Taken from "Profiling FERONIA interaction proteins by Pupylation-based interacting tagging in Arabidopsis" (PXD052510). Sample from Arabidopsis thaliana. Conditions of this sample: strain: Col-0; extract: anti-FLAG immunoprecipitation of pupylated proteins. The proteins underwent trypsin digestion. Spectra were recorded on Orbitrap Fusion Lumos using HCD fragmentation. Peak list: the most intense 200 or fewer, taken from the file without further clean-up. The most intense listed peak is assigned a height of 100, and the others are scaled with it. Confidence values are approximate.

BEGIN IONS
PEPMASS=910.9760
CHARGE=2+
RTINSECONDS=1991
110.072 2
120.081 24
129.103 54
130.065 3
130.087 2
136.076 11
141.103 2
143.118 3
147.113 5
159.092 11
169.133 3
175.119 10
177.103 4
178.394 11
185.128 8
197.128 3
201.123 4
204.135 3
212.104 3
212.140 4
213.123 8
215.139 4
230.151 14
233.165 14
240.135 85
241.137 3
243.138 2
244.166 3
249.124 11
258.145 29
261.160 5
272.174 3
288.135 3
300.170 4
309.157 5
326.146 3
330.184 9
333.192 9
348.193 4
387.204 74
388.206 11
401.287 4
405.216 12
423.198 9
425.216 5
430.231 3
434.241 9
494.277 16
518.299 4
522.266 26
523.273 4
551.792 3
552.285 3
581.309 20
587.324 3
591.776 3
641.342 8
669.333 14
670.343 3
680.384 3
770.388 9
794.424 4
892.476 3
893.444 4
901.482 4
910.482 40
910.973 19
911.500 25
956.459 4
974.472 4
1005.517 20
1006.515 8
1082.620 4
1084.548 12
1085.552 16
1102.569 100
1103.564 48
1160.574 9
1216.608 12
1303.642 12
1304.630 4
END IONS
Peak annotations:
y1	147.113
y2	333.192
y3	434.241
y4	581.309
y5	680.384
y6	794.424
y8	1005.517
y9	1102.569
y9^2	551.792
y10	1216.608
y11	1303.642
b2	258.145
b3	405.216
b4	518.299
y1-NH3	130.087
y9-H2O	1084.548
y9-NH3	1085.552
b2-H2O	240.135
b3-H2O	387.204
b5-H2O	587.324
a1	129.103
a2	230.151
precursor^2	910.973
internal IS	201.123
internal NP	212.104
internal FI-CO	233.165
internal TF	249.124
internal FI	261.160
internal TW	288.135
internal NPP	309.157
internal PNN	326.146
internal FIS-H2O	330.184
internal FIS	348.193
internal NPPN	423.198
internal PNNV	425.216
internal PPNNV	522.266
internal PPNNVF	669.333
imm F	120.081
imm W	159.092
b2-H2O iso1	241.137
b3-H2O iso1	388.206
internal PPNNV iso1	523.273
y8 iso1	1006.515
y9 iso1	1103.564
Match: [Carbamidomethyl]-VTFISNPPNNVFTWK
ID confidence: more likely than not
Lower-ranked matches: none close